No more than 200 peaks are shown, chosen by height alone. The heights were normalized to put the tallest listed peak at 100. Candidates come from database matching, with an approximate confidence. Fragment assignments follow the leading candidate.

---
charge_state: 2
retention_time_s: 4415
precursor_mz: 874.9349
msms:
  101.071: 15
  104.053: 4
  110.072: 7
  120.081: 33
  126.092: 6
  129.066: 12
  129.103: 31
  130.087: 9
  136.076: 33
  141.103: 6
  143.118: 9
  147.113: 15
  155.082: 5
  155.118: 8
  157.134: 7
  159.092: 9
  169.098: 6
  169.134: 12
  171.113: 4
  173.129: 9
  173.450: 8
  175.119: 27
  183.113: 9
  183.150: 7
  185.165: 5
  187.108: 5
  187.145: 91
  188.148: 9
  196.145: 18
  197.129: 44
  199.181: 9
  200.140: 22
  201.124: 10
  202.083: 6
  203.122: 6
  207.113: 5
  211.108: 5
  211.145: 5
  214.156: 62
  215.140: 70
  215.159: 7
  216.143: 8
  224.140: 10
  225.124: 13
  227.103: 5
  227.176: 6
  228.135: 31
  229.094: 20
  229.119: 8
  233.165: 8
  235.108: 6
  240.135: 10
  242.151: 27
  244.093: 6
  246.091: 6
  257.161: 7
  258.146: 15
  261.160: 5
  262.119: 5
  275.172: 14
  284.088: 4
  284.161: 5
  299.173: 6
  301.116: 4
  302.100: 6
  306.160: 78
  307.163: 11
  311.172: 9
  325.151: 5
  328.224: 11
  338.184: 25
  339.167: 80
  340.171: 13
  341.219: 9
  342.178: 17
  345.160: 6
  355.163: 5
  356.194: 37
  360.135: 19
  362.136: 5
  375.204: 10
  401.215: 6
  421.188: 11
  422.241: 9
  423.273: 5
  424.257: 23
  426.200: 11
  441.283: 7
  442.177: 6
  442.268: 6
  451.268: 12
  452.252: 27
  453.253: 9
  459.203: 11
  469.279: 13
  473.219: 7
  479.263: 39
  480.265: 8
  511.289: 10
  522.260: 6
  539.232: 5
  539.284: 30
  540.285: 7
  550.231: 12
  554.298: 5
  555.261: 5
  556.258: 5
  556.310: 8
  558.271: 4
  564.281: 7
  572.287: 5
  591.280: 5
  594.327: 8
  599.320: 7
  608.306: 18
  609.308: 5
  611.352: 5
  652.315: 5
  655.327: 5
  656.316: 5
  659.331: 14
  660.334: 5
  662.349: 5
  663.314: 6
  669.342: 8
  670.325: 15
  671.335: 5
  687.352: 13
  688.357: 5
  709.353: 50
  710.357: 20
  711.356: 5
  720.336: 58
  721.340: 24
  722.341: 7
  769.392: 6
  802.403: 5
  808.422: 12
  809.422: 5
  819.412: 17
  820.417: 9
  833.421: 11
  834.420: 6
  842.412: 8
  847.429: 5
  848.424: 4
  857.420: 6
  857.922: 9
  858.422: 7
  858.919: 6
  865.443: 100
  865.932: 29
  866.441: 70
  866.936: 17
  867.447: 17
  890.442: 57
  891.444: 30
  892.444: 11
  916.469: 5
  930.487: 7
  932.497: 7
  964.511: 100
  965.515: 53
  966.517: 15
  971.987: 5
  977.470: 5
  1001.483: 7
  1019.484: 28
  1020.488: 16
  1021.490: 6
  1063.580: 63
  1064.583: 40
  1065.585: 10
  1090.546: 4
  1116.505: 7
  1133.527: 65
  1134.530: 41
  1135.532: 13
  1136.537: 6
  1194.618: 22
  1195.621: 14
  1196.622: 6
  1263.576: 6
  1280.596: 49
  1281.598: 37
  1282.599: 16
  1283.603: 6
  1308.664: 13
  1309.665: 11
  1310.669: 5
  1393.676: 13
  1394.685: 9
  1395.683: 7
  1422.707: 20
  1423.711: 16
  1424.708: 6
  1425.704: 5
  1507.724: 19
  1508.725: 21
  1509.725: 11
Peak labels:
m/z 175.119: y1+ +R
m/z 306.160: y2+ +M
m/z 421.188: y3+ +D
m/z 550.231: y4+ +E
m/z 663.314: y5+ +L
m/z 720.336: y6+ +G
m/z 833.421: y7+ +I
m/z 890.442: y8+ +G
m/z 1019.484: y9+ +E
m/z 1133.527: y10+ +N
m/z 1280.596: y11+ +F
m/z 1393.676: y12+ +L
m/z 1507.724: y13+ +N
m/z 242.151: b2+ +QI
m/z 356.194: b3+ +N
m/z 469.279: b4+ +L
m/z 1001.483: y9-H2O+
m/z 1116.505: y10-NH3+
m/z 1263.576: y11-NH3+
m/z 802.403: y14-NH3++
m/z 224.140: b2-H2O+
m/z 225.124: b2-NH3+
m/z 338.184: b3-H2O+
m/z 339.167: b3-NH3+
m/z 451.268: b4-H2O+
m/z 452.252: b4-NH3+
m/z 599.320: b5-NH3+
m/z 842.412: b7-NH3+
m/z 101.071: a1+
m/z 214.156: a2+
m/z 441.283: a4+
m/z 865.932: precursor-H2O++
m/z 228.135: internal GIG
m/z 301.116: internal NEG
m/z 341.219: internal INL
m/z 375.204: internal NLF
m/z 104.053: immonium M
m/z 120.081: immonium F
m/z 215.159: a2+ isotope
m/z 307.163: y2+ isotope
m/z 340.171: b3-NH3+ isotope
m/z 453.253: b4-NH3+ isotope
m/z 721.340: y6+ isotope
m/z 722.341: y6+ 2nd isotope
m/z 834.420: y7+ isotope
m/z 891.444: y8+ isotope
m/z 892.444: y8+ 2nd isotope
m/z 1020.488: y9+ isotope
m/z 1021.490: y9+ 2nd isotope
m/z 1134.530: y10+ isotope
m/z 1135.532: y10+ 2nd isotope
m/z 1136.537: y10+ 3rd isotope
m/z 1281.598: y11+ isotope
m/z 1282.599: y11+ 2nd isotope
m/z 1283.603: y11+ 3rd isotope
m/z 1394.685: y12+ isotope
m/z 1395.683: y12+ 2nd isotope
m/z 1508.725: y13+ isotope
m/z 1509.725: y13+ 2nd isotope
Best match: QINLFNEGIGLEDMR (confidence 0.99)
Chemical formula: C75H121N21O25S
Precursor error: -0.6 ppm
Residues whose order the peaks leave open: Q1-I2

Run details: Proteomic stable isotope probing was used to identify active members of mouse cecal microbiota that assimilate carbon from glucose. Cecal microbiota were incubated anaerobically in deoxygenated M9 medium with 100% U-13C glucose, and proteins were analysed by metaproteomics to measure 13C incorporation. Experimental condition: organism: mouse cecal microbiota; treatment: 100% U-13C glucose labelling; medium: deoxygenated M9 medium with 0.3 g/L sodium thioglycolate; setting: anaerobic incubation. Proteins were cut into peptides with trypsin. Acquisition details: instrument Orbitrap Fusion Lumos, fragmentation HCD.